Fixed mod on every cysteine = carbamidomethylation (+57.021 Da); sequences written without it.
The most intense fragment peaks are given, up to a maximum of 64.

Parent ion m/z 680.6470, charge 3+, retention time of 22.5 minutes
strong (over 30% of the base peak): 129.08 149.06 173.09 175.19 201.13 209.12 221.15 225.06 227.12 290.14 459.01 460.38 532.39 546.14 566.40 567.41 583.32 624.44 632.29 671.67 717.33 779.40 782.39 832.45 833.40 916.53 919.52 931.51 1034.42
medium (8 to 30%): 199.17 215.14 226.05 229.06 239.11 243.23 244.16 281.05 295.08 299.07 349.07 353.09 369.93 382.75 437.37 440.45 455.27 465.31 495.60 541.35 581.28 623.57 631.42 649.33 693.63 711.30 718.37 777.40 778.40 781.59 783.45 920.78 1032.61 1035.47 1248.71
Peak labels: 173.09 a2; 175.19 y1; 201.13 b2; 290.14 y2; 440.45 b8 2+; 532.39 y4; 541.35 b15 3+; 581.28 y10 2+; 693.63 y12 2+; 717.33 y6; 718.37 y6 isotope; 832.45 y7; 833.40 y7 isotope; 920.78 y16 2+; 931.51 y8; 1032.61 y9; 1248.71 y11
Likeliest peptide: AENKPDHSETVDGQLEDR
Posterior probability: 99%
Mods: none; Precursor error: -0.0 ppm; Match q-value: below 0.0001; Source protein: Acetyl-CoA acetyltransferase (MSMEI_5369, I7FKH8); Taxon: Mycolicibacterium smegmatis

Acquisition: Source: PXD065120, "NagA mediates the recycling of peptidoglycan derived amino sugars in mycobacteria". Sampled organism(s): Mycolicibacterium smegmatis. Recorded for this sample: material: whole cells; medium: Middlebrook 7H9; time: mid-exponential phase (OD600 0.8); genotype: wild type. Proteins were proteolysed with trypsin. MS/MS acquired on Orbitrap Fusion. Fragment m/z values are accurate only to about 0.5.